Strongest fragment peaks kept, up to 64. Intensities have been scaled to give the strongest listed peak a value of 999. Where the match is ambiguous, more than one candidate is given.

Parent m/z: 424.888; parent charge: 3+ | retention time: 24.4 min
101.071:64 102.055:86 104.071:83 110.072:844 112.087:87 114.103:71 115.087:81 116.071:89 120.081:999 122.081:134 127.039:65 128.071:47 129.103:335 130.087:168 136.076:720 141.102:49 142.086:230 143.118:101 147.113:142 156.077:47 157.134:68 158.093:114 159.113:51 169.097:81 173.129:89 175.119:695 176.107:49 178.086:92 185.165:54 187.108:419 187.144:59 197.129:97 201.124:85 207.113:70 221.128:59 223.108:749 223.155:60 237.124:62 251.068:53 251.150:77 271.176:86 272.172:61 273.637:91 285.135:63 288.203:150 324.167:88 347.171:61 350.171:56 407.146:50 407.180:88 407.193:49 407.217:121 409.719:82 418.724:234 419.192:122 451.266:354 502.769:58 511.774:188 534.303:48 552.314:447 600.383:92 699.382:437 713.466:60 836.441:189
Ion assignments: 175.119 -> y(1) +R, 288.203 -> y(2) +L, 451.266 -> y(3) +Y, 552.314 -> y(4) +T, 699.382 -> y(5) +F, 836.441 -> y(6) +H, 418.724 -> y(6)++, 511.774 -> y(7)++ +K[Carboxymethyl], 158.093 -> y(1)-NH3, 271.176 -> y(2)-NH3, 534.303 -> y(4)-H2O, 409.719 -> y(6)-H2O++, 502.769 -> y(7)-H2O++, 419.192 -> b(3)-H2O, 223.108 -> a(2), 285.135 -> int(HF), 324.167 -> int(K[Carboxymethyl]H), 350.171 -> int(YK[Carboxymethyl]), 110.072 -> H immonium, 112.087 -> R-NH3 immonium, 120.081 -> F immonium, 136.076 -> Y immonium
Proposed sequence: SYK[Carboxymethyl]HFTYLR (confidence 0.75)

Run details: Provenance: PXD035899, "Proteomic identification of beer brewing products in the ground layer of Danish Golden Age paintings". Sample conditions: material: painting ground layer (canvas). The proteins had been digested by trypsin. Tandem mass spectra were obtained on Q Exactive HF by means of HCD fragmentation.